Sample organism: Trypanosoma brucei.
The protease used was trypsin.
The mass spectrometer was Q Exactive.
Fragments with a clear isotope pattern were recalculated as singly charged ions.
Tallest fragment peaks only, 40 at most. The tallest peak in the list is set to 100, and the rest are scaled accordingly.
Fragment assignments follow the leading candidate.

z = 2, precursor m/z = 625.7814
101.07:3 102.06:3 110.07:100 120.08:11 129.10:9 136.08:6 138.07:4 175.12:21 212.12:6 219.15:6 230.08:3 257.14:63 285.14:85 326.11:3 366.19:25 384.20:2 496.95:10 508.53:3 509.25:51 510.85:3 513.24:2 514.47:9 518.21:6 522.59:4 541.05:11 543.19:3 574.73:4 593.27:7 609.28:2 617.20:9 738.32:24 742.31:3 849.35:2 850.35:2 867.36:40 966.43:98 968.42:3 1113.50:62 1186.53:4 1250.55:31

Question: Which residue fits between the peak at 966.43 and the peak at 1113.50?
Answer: The peaks are 147.07 apart, matching phenylalanine (F) with residue mass 147.07.

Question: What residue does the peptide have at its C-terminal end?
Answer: Arginine (R).

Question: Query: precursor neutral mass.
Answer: Multiplying (m/z − 1.00728) by 2 gives a neutral mass of 1249.548 Da.

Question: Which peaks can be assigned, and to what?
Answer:
175.12 y1
509.25 y4
738.32 y7
867.36 y8
966.43 y9
1113.50 y10
285.14 b2
384.20 b3
513.24 b4
742.31 b7
849.35 y8-H2O
366.19 b3-H2O
609.28 b6-H2O
257.14 a2
1250.55 precursor
230.08 GGD internal
102.06 E immonium
110.07 H immonium
120.08 F immonium
136.08 Y immonium
850.35 y8-H2O 13C

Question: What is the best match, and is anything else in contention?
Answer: HFVEGGDYGNR - confident, 99%